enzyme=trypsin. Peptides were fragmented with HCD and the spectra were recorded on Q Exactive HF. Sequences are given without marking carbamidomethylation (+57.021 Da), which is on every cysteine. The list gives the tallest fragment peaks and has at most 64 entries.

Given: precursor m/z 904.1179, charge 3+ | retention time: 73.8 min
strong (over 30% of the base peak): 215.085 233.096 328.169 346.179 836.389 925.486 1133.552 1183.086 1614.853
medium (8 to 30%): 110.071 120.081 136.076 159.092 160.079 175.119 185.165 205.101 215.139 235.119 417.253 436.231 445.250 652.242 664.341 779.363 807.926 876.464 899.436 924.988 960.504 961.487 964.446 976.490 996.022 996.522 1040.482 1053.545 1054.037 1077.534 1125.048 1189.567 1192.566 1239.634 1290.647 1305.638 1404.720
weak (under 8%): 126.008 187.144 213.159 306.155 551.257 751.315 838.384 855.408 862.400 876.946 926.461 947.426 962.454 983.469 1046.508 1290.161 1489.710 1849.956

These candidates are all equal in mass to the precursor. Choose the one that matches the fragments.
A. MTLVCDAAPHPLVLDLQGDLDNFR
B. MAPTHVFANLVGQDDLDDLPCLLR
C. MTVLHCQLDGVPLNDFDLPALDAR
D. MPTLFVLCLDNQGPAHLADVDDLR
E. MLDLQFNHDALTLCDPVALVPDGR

A fits best.

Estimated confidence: very strong
Annotated peaks: 1133.552 y20^2, 328.169 b3-18, 215.085 b2-18, 1183.086 y21^2, 836.389 y7, 1614.853 y14, 346.179 b3, 233.096 b2, 925.486 y16^2 13C, 1054.037 y19^2 13C, 996.522 y18^2 13C, 205.101 a2, 924.988 y16^2, 1239.634 y22^2, 1077.534 y9, 664.341 y5, 964.446 y8, 1053.545 y19^2, 996.022 y18^2, 1192.566 y10, 185.165 internal LV-28, 417.253 a4, 1305.638 y11, 436.231 y3, 120.081 F immonium, 1125.048 y20-17^2, 235.119 internal PH, 445.250 b4, 960.504 y17^2, 215.139 internal TL, 807.926 y14^2, 110.071 H immonium, 779.363 y6, 1404.720 y12, 175.119 y1, 876.464 y15^2, 1290.161 y23^2, 213.159 internal LV, 947.426 y8-17, 306.155 internal APH, 551.257 y4, 187.144 internal TL-28